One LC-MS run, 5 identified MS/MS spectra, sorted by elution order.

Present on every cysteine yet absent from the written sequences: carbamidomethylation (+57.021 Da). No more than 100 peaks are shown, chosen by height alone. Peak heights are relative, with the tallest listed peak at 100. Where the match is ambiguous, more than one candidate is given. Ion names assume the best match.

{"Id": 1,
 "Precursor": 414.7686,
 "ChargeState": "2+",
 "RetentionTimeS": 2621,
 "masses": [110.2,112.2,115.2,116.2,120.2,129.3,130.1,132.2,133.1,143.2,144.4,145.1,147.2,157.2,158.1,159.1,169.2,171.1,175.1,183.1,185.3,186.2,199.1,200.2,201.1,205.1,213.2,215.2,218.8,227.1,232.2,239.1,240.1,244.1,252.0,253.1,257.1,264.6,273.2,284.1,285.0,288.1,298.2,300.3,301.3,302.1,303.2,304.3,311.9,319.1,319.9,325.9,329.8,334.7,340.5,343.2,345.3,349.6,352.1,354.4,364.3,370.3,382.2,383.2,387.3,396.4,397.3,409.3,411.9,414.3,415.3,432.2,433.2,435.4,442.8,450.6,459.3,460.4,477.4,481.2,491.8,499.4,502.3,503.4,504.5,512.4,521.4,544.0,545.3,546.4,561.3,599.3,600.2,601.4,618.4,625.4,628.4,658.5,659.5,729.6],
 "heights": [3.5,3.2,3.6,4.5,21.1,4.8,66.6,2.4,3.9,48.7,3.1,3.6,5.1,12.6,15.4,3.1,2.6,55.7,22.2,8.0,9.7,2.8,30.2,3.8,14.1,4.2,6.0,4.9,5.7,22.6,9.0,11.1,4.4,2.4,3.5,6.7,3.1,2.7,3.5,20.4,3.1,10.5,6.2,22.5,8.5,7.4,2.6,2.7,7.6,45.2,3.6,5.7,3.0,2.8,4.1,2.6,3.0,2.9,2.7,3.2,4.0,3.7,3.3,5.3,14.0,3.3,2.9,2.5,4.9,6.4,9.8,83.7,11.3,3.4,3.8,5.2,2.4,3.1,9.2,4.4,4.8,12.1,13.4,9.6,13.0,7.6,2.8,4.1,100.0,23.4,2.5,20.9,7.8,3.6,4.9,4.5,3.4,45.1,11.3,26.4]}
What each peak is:
y1 +R: 175.1
y2 +G: 232.2
y3 +S: 319.1
y4 +I: 432.2
y5 +L: 545.3
y6 +I: 658.5
y7 +A: 729.6
b2 +VA: 171.1
b3 +I: 284.1
y1-H2O: 157.2
y1-NH3: 158.1
a2: 143.2
y4 13C: 433.2
y5 13C: 546.4
y6 13C: 659.5
Putative IDs:
1. VAILISGR 99%
Share of listed intensity explained: 47%

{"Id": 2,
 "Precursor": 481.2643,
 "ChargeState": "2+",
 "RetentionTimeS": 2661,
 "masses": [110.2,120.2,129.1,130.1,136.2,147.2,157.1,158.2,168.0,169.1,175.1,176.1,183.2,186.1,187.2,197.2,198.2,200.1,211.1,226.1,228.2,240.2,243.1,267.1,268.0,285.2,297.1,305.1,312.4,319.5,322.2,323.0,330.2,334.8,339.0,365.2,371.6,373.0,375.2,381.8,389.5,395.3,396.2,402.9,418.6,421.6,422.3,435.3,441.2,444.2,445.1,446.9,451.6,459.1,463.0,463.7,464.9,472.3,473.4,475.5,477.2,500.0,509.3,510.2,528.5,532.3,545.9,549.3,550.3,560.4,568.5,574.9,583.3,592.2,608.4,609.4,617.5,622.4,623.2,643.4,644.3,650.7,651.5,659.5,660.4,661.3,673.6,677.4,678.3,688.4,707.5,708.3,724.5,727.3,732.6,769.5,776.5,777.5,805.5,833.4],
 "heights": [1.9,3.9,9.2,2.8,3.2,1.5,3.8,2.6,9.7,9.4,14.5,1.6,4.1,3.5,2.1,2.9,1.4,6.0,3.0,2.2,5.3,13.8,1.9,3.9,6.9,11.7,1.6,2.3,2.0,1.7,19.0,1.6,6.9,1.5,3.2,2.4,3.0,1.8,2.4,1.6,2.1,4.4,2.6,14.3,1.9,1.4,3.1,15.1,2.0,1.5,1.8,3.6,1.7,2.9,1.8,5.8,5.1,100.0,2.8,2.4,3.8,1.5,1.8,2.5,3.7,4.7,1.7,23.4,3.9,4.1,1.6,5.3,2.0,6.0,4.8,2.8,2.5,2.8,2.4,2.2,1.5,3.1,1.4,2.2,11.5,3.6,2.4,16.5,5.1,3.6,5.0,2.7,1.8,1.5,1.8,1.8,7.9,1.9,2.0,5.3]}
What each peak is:
y1 +R: 175.1
y2 +F: 322.2
y3 +L: 435.3
y4 +N: 549.3
y5 +Q: 677.4
y6 +V: 776.5
y7 +G: 833.4
b2 +QG: 186.1
b3 +V: 285.2
y1-H2O: 157.1
y2-NH3: 305.1
y4-NH3: 532.3
y5-NH3: 660.4
b2-H2O: 168.0
b3-H2O: 267.1
b4-H2O: 395.3
b5-NH3: 510.2
b6-H2O: 622.4
precursor-H2O²⁺: 472.3
y4 13C: 550.3
y5-NH3 13C: 661.3
y5 13C: 678.3
y6 13C: 777.5
Putative IDs:
1. QGVQNLFR 99%
Share of listed intensity explained: 53%

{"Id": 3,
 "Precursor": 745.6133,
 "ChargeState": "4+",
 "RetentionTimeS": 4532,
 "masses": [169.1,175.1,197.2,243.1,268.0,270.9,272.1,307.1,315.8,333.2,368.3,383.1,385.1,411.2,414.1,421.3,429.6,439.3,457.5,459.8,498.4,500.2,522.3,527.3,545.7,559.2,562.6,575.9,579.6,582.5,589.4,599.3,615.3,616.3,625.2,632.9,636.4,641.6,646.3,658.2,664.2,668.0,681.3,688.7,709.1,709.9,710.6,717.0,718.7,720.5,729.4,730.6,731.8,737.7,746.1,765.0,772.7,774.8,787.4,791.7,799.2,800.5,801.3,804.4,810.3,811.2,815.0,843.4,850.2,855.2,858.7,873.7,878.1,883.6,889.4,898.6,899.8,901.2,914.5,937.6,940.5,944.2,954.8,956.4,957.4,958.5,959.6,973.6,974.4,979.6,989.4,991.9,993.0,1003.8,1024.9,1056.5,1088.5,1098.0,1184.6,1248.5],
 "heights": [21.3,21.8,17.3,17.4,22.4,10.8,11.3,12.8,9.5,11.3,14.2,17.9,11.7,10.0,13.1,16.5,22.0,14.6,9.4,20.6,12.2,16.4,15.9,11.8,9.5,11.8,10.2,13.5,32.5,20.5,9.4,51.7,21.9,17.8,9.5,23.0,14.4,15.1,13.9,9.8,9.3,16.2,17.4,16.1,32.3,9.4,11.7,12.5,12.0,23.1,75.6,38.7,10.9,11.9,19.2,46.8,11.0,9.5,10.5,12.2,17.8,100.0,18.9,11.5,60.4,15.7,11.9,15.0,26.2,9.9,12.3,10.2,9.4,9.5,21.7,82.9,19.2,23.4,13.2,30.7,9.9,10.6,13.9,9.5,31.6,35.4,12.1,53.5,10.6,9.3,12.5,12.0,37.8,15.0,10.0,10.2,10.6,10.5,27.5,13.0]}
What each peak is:
y7: 772.7
y13²⁺: 729.4
y14²⁺ +A: 765.0
y15²⁺ +A: 800.5
y16²⁺ +V: 850.2
y17²⁺ +P: 898.6
y17³⁺: 599.3
b10: 1184.6
b15²⁺: 810.3
y1 or a2: 175.1
Putative IDs:
1. DSIIVMHDCLPVAAPMADRDPMQAGIR 99%
Share of listed intensity explained: 26%

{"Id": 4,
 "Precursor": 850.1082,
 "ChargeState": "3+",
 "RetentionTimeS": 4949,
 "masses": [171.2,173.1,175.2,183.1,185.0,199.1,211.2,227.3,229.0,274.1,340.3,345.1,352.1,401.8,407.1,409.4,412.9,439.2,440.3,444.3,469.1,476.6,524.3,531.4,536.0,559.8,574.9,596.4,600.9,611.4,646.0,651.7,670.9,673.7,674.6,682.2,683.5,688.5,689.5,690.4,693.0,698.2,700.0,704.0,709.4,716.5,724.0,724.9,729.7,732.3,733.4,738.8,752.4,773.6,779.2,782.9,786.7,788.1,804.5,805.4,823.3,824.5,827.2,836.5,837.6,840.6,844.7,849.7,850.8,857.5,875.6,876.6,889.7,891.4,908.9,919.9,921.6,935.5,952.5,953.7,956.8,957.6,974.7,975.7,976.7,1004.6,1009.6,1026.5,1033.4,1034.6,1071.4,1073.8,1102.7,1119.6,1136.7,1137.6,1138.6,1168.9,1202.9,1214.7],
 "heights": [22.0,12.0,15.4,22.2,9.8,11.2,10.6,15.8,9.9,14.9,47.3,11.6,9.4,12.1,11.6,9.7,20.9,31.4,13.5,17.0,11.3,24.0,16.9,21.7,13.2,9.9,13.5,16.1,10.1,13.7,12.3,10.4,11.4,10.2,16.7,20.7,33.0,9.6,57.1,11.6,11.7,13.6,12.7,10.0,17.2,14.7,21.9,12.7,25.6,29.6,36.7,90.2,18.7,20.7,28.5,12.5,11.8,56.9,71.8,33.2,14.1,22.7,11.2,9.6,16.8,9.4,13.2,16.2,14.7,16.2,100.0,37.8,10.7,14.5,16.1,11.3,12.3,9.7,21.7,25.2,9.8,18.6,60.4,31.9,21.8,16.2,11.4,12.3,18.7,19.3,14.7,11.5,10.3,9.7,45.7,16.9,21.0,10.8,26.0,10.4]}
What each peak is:
y1 +R: 175.2
y4 +VAV: 444.3
y5 +S: 531.4
y7 +GT: 689.5
y8 +D: 804.5
y9 +A: 875.6
y10 +V: 974.7
y11 +V: 1073.8
b5: 709.4
b6 +D: 824.5
b6²⁺: 412.9
b7 +Q: 952.5
b9 +PS: 1136.7
b12²⁺ +PLE: 738.8
b13²⁺ +V: 788.1
b14²⁺ +V: 837.6
b18²⁺: 1009.6
b20²⁺ +SV: 1102.7
y9-H2O: 857.5
b7-NH3: 935.5
b9-NH3: 1119.6
y7 13C: 690.4
y8 13C: 805.4
y9 13C: 876.6
y10 13C: 975.7
b9 13C: 1137.6
Putative IDs:
1. LRFEYDQPSPLEVVADGTSVAVR 99%
Share of listed intensity explained: 41%

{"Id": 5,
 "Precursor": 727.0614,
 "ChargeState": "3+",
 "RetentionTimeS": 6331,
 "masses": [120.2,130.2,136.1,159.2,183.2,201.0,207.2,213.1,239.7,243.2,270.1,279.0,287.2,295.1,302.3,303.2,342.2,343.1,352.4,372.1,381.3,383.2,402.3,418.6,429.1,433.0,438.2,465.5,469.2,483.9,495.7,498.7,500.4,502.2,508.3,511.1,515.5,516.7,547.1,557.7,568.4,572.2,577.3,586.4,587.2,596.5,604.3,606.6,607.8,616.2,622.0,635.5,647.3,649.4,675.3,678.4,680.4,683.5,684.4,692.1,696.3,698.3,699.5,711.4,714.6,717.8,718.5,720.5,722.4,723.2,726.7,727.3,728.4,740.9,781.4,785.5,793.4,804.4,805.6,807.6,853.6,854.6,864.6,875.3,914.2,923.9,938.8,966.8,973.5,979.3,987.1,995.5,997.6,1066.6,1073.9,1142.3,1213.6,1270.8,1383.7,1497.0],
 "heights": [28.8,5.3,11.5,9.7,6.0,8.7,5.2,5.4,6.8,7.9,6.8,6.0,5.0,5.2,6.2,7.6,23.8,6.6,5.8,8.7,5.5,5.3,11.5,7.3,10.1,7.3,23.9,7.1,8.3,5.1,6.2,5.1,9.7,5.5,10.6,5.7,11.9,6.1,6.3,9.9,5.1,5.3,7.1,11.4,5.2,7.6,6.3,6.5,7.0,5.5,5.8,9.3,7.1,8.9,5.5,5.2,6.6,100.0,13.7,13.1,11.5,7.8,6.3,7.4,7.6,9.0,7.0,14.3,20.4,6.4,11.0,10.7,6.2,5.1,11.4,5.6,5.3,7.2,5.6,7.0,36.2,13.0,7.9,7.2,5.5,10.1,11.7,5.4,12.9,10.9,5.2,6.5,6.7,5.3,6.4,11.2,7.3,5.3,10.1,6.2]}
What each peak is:
y3 +GAR: 303.2
y4 +V: 402.3
y5 +L: 515.5
y6 +A: 586.4
y7 +P: 683.5
y7²⁺: 342.2
y9 +GL: 853.6
y10²⁺ +I: 483.9
y19²⁺: 973.5
b9: 995.5
b11 +FA: 1213.6
b13 +IG: 1383.7
y6-H2O: 568.4
a2: 207.2
y13²⁺ or y19³⁺: 649.4
immonium F: 120.2
immonium Y: 136.1
y6 13C: 587.2
y7 13C: 684.4
y9 13C: 854.6
Putative IDs:
1. AYGDGFRDLFAIGLPALVGAR 99%
Share of listed intensity explained: 35%

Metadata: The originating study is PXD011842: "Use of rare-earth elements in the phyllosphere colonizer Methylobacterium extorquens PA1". Source species: Methylorubrum extorquens PA1. The peptides come from proteins digested with trypsin. Spectra were recorded on Orbitrap Fusion using HCD fragmentation. Expect fragment mass errors of up to 0.5 m/z.